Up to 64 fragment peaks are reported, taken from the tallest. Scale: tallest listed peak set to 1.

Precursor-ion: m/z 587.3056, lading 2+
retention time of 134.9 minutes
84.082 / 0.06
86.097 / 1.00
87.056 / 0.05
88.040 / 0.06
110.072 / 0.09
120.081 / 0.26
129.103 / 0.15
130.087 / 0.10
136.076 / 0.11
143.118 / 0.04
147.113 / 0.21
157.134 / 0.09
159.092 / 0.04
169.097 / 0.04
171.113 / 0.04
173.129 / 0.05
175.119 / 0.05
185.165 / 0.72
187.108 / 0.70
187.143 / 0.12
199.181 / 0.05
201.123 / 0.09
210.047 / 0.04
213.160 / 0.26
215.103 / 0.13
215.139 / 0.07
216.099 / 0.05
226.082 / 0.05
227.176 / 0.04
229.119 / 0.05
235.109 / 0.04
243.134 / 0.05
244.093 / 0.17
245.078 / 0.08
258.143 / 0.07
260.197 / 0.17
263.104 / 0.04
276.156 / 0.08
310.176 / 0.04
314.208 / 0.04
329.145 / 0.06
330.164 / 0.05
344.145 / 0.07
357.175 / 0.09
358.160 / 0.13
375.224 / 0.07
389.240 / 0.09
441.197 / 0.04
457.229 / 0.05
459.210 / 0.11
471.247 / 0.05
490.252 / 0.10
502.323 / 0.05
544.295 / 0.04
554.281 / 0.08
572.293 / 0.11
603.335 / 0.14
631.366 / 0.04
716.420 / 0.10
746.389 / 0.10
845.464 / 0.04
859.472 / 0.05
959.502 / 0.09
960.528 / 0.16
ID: DVNEILDDLK
Confidence: 99%
Chemical formula: C50H84N12O20; Theoretical neutral mass: 1172.5925 Da; Mass error: +3.5 ppm; Intensity explained: 55%; Backbone bonds with an ion: 8 of 9; Protein match: Probable NADH dehydrogenase [ubiquinone] flavoprotein 2, mitochondrial (nduv-2, Q20719); Protein positions: 189-198; Precursor neutral mass: 1172.597 Da; Stretches of unproven order: D1-V2
Fragment ions: 84.082 is imm(K-NH3), 86.097 is imm(L/I), 87.056 is imm(N), 88.040 is a1, 129.103 is y1-H2O, 130.087 is y1-NH3, 147.113 is y1, 187.108 is a2, 199.181 is int IL-CO, 201.123 is int LD-CO, 215.103 is b2, 215.139 is int EI-CO, 216.099 is int NE-CO, 226.082 is int NE-H2O, 227.176 is int IL, 229.119 is int LD, 243.134 is int EI, 244.093 is int NE, 260.197 is y2, 329.145 is b3, 344.145 is int LDD, 357.175 is int NEI, 375.224 is y3, 457.229 is int ILDD, 471.247 is y8-H2O(2+), 490.252 is y4, 603.335 is y5, 716.420 is y6, 845.464 is y7, 959.502 is y8
Another precursor seems to contribute: IVTLDELIEK [z=2] - 213.160 is b2, 276.156 is y2, 314.208 is b3, 389.240 is y3, 502.323 is y4, 631.366 is y5, 746.389 is y6, 859.472 is y7, 960.528 is y8

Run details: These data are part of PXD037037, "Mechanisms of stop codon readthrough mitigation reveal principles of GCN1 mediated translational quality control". Organisms in this study: Caenorhabditis elegans and Homo sapiens. The proteins had been digested by trypsin. Fragmentation was carried out by HCD, with Q Exactive HF as the instrument.